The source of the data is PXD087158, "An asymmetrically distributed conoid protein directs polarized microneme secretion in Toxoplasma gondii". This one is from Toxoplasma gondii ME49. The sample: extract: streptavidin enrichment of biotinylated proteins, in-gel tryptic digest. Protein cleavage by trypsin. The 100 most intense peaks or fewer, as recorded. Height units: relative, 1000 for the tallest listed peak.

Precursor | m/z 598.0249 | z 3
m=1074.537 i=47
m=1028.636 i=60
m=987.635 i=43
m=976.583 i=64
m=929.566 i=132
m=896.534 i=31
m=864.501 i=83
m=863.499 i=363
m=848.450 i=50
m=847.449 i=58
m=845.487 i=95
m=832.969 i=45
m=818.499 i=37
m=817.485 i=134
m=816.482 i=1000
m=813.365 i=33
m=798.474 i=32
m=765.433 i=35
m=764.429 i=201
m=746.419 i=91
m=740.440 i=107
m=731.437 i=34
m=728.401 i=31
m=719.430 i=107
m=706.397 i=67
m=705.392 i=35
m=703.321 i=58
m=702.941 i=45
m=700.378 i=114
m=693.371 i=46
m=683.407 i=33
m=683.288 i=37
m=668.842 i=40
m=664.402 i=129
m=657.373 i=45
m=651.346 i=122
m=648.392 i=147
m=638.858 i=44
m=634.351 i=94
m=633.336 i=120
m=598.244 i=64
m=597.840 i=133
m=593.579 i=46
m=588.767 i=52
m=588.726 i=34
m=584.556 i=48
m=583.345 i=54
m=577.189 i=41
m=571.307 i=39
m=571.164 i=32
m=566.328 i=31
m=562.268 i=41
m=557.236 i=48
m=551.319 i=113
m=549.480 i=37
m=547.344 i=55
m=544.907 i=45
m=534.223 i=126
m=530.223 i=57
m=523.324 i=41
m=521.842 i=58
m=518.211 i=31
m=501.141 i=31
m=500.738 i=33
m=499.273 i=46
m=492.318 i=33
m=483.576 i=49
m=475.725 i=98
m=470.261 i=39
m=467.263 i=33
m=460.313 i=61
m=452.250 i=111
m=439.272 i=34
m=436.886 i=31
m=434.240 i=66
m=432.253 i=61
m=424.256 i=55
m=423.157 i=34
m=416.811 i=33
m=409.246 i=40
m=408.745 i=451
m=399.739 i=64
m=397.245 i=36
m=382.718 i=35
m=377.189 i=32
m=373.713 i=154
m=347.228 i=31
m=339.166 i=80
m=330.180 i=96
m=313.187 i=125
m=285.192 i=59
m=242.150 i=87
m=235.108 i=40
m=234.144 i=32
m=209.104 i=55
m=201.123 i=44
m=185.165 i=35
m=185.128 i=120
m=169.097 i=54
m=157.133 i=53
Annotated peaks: y2 234.144; y3 347.228; y4 460.313; y5 547.344; y6 648.392; y7 719.430; y8 816.482; y8^2 408.745; y9 929.566; y10 1028.636; y15^2 740.440; b2 185.128; b3 242.150; b4 313.187; b6 467.263; b8 651.346; b9 764.429; b10 863.499; b11 976.583; y8-H2O 798.474; y8-H2O^2 399.739; y14-NH3^2 683.407; y15-H2O^2 731.437; b8-H2O 633.336; b9-H2O 746.419; b10-H2O 845.487; a2 157.133; a4 285.192; prec^2 896.534; internal AP 169.097; internal SI 201.123; internal PGPS 339.166; internal PSIV 397.245; internal PGPSI 452.250; internal PATSL 470.261; internal PGPSIV 551.319; internal PATSLL 583.345; y8^2 iso1 409.246; b9 iso1 765.433; y8 iso1 817.485; b10 iso1 864.501
Top candidate: LAGAPGPSIVIPATSLLSK [99%]
Formula: C82H142N20O24
Error: +1.3 ppm
Intensity explained: 60%
Backbone bonds with an ion: 14 of 18
Measured neutral mass: 1791.053 Da
Order taken from the database: L1-A2, P5-G6, P7-S8, S18-K19